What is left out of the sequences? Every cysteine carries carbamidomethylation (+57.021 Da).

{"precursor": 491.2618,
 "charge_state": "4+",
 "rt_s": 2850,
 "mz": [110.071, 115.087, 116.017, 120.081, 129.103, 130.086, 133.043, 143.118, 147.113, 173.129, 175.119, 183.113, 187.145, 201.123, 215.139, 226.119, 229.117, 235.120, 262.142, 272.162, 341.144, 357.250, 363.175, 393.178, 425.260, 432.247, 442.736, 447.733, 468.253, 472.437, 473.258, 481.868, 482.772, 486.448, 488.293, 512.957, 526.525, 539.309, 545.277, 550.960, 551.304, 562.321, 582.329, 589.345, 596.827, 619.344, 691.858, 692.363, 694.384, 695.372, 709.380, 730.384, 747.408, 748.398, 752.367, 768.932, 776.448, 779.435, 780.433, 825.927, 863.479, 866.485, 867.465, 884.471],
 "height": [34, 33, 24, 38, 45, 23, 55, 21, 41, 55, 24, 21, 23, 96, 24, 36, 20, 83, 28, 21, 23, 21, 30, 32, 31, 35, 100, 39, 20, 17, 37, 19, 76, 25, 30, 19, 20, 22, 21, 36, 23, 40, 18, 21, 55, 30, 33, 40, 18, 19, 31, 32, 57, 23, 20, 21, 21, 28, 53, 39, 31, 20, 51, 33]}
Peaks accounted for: imm(H) at 110.071, imm(C(cam)) at 133.043, y1 at 175.119, a2 at 187.145, b2 at 215.139, b3 at 272.162, int(PQD) at 341.144, y3 at 425.260, y7++ at 432.247, y12+++ at 473.258, y8++ at 482.772, y9++ at 539.309, b5 at 545.277, y4 at 562.321, y10++ at 596.827, y12++ at 709.380, b7-H2O at 752.367, y6 at 776.448, y7 at 863.479
Sequence: LTGICPQDITSTLHHLR, probability 99%
Mods: only the fixed ones
Calculated mass: 1961.0153 Da
Error: +1.4 ppm
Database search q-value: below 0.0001
Protein's organism: Homo sapiens
Precursor neutral mass: 1961.018 Da
Order not fixed by the main ion series: L1-T2, I4-C5, P6-Q7, T12-L13, H15-L16

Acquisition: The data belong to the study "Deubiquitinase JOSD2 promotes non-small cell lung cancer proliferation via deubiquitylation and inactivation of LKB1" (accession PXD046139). Taxon: Homo sapiens. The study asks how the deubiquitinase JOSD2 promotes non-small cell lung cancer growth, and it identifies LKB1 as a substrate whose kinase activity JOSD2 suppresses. 293FT/293T cells expressing JOSD2-HA or JOSD2-SBP (or vector); NP40/RIPA lysis; HA-bead or streptavidin pull-down; on-bead trypsin digestion; LC-MS/MS on a Q Exactive Plus. Sample conditions: material: cell lysate affinity pull-down. The sample was digested using trypsin. Fragmentation was carried out by HCD, with Q Exactive Plus as the instrument.